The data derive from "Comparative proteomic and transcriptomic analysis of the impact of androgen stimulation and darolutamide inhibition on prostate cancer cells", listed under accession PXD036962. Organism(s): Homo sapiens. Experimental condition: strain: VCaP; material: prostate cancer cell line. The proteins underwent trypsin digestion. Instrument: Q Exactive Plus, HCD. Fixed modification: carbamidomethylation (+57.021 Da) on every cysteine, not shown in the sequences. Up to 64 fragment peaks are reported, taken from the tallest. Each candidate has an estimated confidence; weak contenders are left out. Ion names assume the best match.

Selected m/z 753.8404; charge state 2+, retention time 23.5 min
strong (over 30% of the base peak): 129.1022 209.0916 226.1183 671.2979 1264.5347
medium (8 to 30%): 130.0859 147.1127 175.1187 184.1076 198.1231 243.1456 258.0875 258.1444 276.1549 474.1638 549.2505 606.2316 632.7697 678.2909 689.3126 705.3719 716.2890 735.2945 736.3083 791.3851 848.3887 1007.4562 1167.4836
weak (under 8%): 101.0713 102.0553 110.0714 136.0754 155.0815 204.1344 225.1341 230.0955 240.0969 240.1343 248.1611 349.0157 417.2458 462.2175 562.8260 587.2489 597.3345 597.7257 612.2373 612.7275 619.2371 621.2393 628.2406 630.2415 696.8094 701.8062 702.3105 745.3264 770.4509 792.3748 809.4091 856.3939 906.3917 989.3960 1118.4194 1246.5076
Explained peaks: 147.1127 y1 +K | 276.1549 y2 +E | 462.2175 y4 +GE | 549.2505 y5 +S | 678.2909 y6 +E | 791.3851 y7 +L | 906.3917 y8 +D | 1007.4562 y9 +T | 1167.4836 y10 +C | 1264.5347 y11 +P | 632.7697 y11++ | 696.8094 y12++ +K | 243.1456 b2 +NK | 716.2890 b6 | 129.1022 y1-H2O | 130.0859 y1-NH3 | 258.1444 y2-H2O | 1246.5076 y11-H2O | 225.1341 b2-H2O | 226.1183 b2-NH3 | 745.3264 p-NH3++ | 474.1638 internal PCTD | 587.2489 internal PCTDL | 102.0553 imm(E)
Sequences that fit:
1) NKPCTDLESGEEK: near certain, 99%
Mass error: -0.4 ppm
Share of listed intensity explained: 55%
Bond coverage: 11 of 12
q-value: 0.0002
Taxon: Homo sapiens
Residues whose order the peaks leave open: G10-E11